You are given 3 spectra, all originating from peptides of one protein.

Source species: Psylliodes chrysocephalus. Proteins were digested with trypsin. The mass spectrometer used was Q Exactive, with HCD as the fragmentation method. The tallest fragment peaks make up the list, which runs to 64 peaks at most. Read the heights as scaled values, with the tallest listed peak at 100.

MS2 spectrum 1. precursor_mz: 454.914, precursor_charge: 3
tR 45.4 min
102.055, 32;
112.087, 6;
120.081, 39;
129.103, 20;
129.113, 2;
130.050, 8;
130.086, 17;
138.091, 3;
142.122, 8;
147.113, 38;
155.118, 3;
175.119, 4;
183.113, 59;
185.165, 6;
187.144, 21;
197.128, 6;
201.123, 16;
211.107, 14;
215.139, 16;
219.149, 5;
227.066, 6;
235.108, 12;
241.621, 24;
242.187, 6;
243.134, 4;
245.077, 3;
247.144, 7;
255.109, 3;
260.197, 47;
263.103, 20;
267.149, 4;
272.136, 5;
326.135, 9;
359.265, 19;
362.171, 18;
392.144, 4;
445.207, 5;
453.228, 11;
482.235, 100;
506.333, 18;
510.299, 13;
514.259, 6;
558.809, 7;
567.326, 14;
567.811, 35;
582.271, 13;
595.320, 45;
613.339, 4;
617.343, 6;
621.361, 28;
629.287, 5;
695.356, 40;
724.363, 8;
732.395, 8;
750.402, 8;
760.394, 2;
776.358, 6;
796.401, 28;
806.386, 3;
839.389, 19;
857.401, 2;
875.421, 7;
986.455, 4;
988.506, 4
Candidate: EVDRLEDFVLK
Match probability: 99%
Close rivals: nothing close
Interpreted peaks: 147.113 [y1]; 260.197 [y2]; 359.265 [y3]; 506.333 [y4]; 621.361 [y5]; 750.402 [y6]; 510.299 [y8²⁺]; 567.811 [y9²⁺]; 617.343 [y10²⁺]; 857.401 [b7]; 129.103 [y1-H2O]; 130.086 [y1-NH3]; 242.187 [y2-H2O]; 732.395 [y6-H2O]; 558.809 [y9-H2O²⁺]; 211.107 [b2-H2O]; 326.135 [b3-H2O]; 482.235 [b4-H2O]; 241.621 [b4-H2O²⁺]; 595.320 [b5-H2O]; 724.363 [b6-H2O]; 839.389 [b7-H2O]; 986.455 [b8-H2O]; 102.055 [a1]; 201.123 [a2]; 219.149 [internal FV-CO]; 227.066 [internal ED-H2O]; 235.108 [internal DF-CO]; 243.134 [internal LE]; 245.077 [internal ED]; 247.144 [internal FV]; 263.103 [internal DF]; 272.136 [internal DR]; 362.171 [internal DFV]; 392.144 [internal EDF]; 514.259 [internal DRLE]; 112.087 [imm R-NH3]; 120.081 [imm F]; 129.113 [imm R]
Apparently also in the isolation window: ITLEFMR, 2+, precursor 455.25. Ions: 175.119 [y1]; 215.139 [b2]; 453.228 [y3]; 582.271 [y4]; 695.356 [y5]; 796.401 [y6]

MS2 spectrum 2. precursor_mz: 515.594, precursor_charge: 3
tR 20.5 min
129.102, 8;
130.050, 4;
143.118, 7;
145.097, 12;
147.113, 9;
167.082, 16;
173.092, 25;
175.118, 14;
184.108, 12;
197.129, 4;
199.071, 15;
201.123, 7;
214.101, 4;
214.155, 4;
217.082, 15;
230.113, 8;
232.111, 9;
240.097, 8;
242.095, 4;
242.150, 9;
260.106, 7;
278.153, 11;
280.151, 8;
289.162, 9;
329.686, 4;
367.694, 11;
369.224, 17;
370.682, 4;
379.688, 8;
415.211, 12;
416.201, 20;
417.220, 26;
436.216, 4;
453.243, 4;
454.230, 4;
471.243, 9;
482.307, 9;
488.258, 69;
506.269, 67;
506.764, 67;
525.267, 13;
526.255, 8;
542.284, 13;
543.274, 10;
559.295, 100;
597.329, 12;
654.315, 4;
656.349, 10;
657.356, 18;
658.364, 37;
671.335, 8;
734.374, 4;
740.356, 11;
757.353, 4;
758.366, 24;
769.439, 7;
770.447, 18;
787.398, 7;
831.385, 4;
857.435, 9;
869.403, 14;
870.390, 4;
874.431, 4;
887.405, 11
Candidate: QLTQAESEVAAQNR
Match probability: 99%
Close rivals: nothing close
Interpreted peaks: 175.118 [y1]; 289.162 [y2]; 417.220 [y3]; 488.258 [y4]; 559.295 [y5]; 280.151 [y5²⁺]; 658.364 [y6]; 329.686 [y6²⁺]; 787.398 [y7]; 874.431 [y8]; 242.150 [b2]; 542.284 [b5]; 671.335 [b6]; 758.366 [b7]; 887.405 [b8]; 453.243 [b4-H2O]; 454.230 [b4-NH3]; 525.267 [b5-NH3]; 654.315 [b6-NH3]; 740.356 [b7-H2O]; 869.403 [b8-H2O]; 870.390 [b8-NH3]; 214.155 [a2]; 199.071 [internal ES-H2O]; 217.082 [internal ES]; 230.113 [internal TQ]

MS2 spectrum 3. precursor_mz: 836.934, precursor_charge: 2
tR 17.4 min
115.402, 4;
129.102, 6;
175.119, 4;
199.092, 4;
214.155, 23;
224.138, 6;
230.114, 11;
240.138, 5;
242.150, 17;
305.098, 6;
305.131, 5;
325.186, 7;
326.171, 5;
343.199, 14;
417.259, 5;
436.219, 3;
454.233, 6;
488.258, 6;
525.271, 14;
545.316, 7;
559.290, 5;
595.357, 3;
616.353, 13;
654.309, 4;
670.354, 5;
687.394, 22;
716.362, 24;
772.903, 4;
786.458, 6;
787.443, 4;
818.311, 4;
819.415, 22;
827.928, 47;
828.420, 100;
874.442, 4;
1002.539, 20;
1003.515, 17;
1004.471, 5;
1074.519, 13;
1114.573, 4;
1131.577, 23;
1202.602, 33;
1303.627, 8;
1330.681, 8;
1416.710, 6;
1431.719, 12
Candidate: QLTQAESEVAAQNRK
Match probability: 99%
Close rivals: nothing close
Interpreted peaks: 417.259 [y3]; 545.316 [y4]; 616.353 [y5]; 687.394 [y6]; 786.458 [y7]; 1002.539 [y9]; 1131.577 [y10]; 1202.602 [y11]; 1330.681 [y12]; 1431.719 [y13]; 716.362 [y13²⁺]; 772.903 [y14²⁺]; 242.150 [b2]; 343.199 [b3]; 129.102 [y1-H2O]; 670.354 [y6-NH3]; 224.138 [b2-H2O]; 325.186 [b3-H2O]; 326.171 [b3-NH3]; 454.233 [b4-NH3]; 525.271 [b5-NH3]; 654.309 [b6-NH3]; 214.155 [a2]; 827.928 [precursor-H2O²⁺]; 828.420 [precursor-NH3²⁺]; 230.114 [internal TQ]

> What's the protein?
Tropomyosin (PSYICH_LOCUS13360, A0A9P0GJV2).

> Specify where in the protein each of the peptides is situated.
QLTQAESEVAAQNR (77-90), QLTQAESEVAAQNRK (77-91), EVDRLEDFVLK (252-262).

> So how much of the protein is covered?
26/288 residues (9%).